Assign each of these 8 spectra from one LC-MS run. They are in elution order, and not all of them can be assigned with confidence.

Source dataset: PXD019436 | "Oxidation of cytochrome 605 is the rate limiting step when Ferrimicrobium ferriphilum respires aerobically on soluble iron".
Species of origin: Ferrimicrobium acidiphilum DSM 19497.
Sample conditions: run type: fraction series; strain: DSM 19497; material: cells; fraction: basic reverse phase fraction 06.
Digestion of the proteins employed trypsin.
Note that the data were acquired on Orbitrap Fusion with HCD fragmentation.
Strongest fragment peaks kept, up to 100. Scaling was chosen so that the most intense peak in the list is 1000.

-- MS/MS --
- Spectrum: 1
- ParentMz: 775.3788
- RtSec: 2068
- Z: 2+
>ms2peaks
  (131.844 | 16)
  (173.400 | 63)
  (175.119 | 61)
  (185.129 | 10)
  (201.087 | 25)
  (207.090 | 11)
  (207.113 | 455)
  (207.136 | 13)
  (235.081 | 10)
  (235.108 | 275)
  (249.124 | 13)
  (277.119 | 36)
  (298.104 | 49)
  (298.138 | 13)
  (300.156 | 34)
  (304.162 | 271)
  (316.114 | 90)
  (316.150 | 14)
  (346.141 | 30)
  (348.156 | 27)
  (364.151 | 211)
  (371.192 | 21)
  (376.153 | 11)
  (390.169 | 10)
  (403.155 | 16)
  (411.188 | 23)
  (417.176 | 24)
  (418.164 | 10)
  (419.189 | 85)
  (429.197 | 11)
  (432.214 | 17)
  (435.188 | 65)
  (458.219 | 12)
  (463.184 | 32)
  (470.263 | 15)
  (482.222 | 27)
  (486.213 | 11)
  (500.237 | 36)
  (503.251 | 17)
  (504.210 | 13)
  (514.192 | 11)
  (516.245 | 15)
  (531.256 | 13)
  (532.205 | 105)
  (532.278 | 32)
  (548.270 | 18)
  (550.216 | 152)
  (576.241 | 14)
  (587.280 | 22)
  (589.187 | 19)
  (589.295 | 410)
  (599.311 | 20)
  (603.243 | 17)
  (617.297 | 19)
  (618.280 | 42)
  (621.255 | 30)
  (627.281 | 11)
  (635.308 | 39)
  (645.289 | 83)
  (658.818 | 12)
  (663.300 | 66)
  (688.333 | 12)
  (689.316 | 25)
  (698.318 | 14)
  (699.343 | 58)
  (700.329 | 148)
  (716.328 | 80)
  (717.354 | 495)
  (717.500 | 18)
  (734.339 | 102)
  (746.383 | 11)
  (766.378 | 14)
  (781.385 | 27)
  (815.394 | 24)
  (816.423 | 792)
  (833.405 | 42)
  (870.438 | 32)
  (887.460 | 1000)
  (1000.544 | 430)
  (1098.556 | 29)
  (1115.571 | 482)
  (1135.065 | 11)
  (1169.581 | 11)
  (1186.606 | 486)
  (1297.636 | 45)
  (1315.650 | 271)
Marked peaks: 175.119 -> y1 | 304.162 -> y2 | 419.189 -> y3 | 532.278 -> y4 | 589.295 -> y5 | 717.354 -> y6 | 816.423 -> y7 | 887.460 -> y8 | 1000.544 -> y9 | 1115.571 -> y10 | 1186.606 -> y11 | 1315.650 -> y12 | 235.108 -> b2 | 364.151 -> b3 | 435.188 -> b4 | 550.216 -> b5 | 663.300 -> b6 | 734.339 -> b7 | 833.405 -> b8 | 699.343 -> y6-H2O | 700.329 -> y6-NH3 | 870.438 -> y8-NH3 | 1169.581 -> y11-NH3 | 1297.636 -> y12-H2O | 346.141 -> b3-H2O | 417.176 -> b4-H2O | 532.205 -> b5-H2O | 645.289 -> b6-H2O | 716.328 -> b7-H2O | 815.394 -> b8-H2O | 207.113 -> a2 | 635.308 -> a6 | 766.378 -> prec-H2O++ | 185.129 -> int. LA | 201.087 -> int. EA | 249.124 -> int. FE-CO | 277.119 -> int. FE | 298.104 -> int. EAD-H2O | 300.156 -> int. ADL | 316.114 -> int. EAD | 348.156 -> int. FEA | 371.192 -> int. ADLA | 429.197 -> int. EADL | 463.184 -> int. FEAD
Sequence: SFEADLAVQGLDER (99%)

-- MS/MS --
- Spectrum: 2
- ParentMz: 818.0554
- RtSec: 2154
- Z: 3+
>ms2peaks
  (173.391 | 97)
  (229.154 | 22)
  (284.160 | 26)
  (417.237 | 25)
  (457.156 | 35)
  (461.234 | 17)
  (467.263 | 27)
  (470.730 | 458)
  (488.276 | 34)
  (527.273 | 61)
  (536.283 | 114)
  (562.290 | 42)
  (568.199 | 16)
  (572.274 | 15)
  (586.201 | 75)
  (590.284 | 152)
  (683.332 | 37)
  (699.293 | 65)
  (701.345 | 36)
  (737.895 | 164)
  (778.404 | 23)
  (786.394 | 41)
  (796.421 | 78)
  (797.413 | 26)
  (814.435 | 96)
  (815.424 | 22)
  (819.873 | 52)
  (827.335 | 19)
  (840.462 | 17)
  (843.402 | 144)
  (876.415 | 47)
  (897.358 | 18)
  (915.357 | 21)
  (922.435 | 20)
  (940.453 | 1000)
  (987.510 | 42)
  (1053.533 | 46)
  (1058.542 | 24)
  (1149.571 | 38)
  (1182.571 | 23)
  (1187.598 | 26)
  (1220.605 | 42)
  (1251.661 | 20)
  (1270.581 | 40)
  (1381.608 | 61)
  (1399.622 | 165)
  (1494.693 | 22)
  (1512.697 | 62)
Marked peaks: 536.283 -> y4 | 843.402 -> y7 | 940.453 -> y8 | 470.730 -> y8++ | 1053.533 -> y9 | 527.273 -> y9++ | 1182.571 -> y10 | 819.873 -> y14++ | 876.415 -> y15++ | 701.345 -> b8 | 814.435 -> b9 | 1270.581 -> b13 | 1399.622 -> b14 | 1512.697 -> b15 | 922.435 -> y8-H2O | 467.263 -> b6-H2O | 683.332 -> b8-H2O | 796.421 -> b9-H2O | 1381.608 -> b14-H2O | 1494.693 -> b15-H2O | 457.156 -> int. PDDE | 586.201 -> int. PDDEE
Sequence: GAIGSVSELPDDEELPGSYPYTR (90%)

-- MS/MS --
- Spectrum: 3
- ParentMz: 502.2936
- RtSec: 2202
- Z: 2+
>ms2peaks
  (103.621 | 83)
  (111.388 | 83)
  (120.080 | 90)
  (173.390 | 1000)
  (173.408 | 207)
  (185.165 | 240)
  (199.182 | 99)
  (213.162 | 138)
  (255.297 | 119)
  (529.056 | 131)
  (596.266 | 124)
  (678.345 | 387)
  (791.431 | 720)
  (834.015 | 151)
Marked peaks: 678.345 -> y6 | 791.431 -> y7 | 213.162 -> b2 | 185.165 -> a2
Sequence: VLLGMMIAR (90%)

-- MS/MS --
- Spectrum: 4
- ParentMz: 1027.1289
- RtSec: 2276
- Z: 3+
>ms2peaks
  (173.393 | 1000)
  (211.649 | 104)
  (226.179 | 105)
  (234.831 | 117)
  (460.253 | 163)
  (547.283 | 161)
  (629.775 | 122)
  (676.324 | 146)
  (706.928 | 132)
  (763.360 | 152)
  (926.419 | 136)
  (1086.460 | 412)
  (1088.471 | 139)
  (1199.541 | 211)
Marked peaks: 460.253 -> y4 | 547.283 -> y5 | 676.324 -> y6 | 763.360 -> y7 | 926.419 -> y8 | 1086.460 -> y9 | 1199.541 -> y10
Sequence: GAGFYIGGVSSGSYAYGTNAIC[+57.0215]YSESPTSR (60%)

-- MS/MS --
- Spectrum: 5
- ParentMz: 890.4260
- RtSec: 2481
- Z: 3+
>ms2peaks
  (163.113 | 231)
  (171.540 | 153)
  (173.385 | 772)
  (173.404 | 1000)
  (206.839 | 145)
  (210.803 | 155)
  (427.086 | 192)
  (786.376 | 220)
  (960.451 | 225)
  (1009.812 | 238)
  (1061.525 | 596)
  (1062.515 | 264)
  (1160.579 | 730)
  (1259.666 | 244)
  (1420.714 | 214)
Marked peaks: 960.451 -> y8 | 1061.525 -> y9 | 1160.579 -> y10 | 1259.666 -> y11 | 1062.515 -> y19-NH3++
Sequence: AEQLSDSIAAM[+15.9949]NYVVTDELDAELR (60%)

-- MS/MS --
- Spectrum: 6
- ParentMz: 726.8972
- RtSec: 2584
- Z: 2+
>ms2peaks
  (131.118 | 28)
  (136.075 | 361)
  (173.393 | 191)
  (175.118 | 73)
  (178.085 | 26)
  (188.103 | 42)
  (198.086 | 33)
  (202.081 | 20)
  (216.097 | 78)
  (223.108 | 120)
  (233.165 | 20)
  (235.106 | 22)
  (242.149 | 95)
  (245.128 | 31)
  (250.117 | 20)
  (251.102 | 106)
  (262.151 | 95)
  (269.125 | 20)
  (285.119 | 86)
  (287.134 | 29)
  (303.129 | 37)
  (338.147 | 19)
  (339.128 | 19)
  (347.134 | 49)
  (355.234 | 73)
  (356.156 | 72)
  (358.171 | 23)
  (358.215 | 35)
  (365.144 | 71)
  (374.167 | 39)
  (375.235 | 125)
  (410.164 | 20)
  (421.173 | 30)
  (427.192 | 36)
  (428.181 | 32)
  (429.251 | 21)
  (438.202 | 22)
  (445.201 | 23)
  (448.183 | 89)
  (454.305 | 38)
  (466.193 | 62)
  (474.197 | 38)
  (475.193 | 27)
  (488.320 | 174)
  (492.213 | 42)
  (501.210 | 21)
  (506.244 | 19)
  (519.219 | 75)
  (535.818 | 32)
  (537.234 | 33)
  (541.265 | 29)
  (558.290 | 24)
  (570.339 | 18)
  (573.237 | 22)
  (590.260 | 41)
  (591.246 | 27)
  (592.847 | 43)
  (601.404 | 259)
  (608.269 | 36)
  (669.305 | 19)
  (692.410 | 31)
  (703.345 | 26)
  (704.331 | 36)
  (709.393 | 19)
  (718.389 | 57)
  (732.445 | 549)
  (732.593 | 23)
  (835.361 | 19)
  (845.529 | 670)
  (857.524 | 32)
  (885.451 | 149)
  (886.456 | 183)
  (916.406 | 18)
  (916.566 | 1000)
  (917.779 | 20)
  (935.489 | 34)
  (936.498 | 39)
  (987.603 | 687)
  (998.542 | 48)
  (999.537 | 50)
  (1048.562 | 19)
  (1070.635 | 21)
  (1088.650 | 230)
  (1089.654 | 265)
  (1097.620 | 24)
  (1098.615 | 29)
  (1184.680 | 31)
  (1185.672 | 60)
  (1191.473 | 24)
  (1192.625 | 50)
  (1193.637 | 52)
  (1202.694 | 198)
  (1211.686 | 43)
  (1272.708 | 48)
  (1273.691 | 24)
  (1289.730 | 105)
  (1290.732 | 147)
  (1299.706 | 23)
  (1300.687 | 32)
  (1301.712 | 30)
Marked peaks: 175.118 -> y1 | 262.151 -> y2 | 375.235 -> y3 | 488.320 -> y4 | 601.404 -> y5 | 732.445 -> y6 | 845.529 -> y7 | 916.566 -> y8 | 987.603 -> y9 | 1088.650 -> y10 | 1202.694 -> y11 | 1289.730 -> y12 | 251.102 -> b2 | 365.144 -> b3 | 466.193 -> b4 | 537.234 -> b5 | 608.269 -> b6 | 1070.635 -> y10-H2O | 535.818 -> y10-H2O++ | 1184.680 -> y11-H2O | 1185.672 -> y11-NH3 | 592.847 -> y11-H2O++ | 1272.708 -> y12-NH3 | 347.134 -> b3-H2O | 448.183 -> b4-H2O | 519.219 -> b5-H2O | 590.260 -> b6-H2O | 591.246 -> b6-NH3 | 703.345 -> b7-H2O | 704.331 -> b7-NH3 | 835.361 -> b8-NH3 | 223.108 -> a2 | 438.202 -> a4 | 718.389 -> prec-NH3++ | 188.103 -> int. NT-CO | 198.086 -> int. NT-H2O | 202.081 -> int. SN | 216.097 -> int. NT | 269.125 -> int. NTA-H2O | 285.119 -> int. SNT-H2O | 287.134 -> int. NTA | 303.129 -> int. SNT | 358.171 -> int. NTAA | 358.215 -> int. LML | 374.167 -> int. SNTA | 429.251 -> int. ALML | 136.075 -> imm. Y | 1089.654 -> y10 iso1 | 1290.732 -> y12 iso1
Sequence: YSNTAALMLLLSR (99%)

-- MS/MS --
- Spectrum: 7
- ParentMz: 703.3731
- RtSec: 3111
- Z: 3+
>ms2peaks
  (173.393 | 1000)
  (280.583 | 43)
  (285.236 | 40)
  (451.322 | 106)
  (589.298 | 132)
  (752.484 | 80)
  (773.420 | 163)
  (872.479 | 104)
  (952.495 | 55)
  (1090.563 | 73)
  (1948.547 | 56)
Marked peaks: 589.298 -> y5 | 773.420 -> y7 | 872.479 -> y8 | 1090.563 -> y10
Sequence: NTQISTFLLSMVALDAVER (60%)

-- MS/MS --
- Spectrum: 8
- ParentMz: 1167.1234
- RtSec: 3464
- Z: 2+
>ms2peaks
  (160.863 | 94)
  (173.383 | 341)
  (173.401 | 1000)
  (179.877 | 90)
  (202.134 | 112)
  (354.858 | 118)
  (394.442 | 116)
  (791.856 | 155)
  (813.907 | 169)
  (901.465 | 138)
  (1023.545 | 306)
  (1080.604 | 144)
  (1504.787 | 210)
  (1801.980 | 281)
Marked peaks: 1504.787 -> y13 | 1801.980 -> y16 | 1023.545 -> y18++
Sequence: SSLPFPSLELETLANLFVEAR (60%)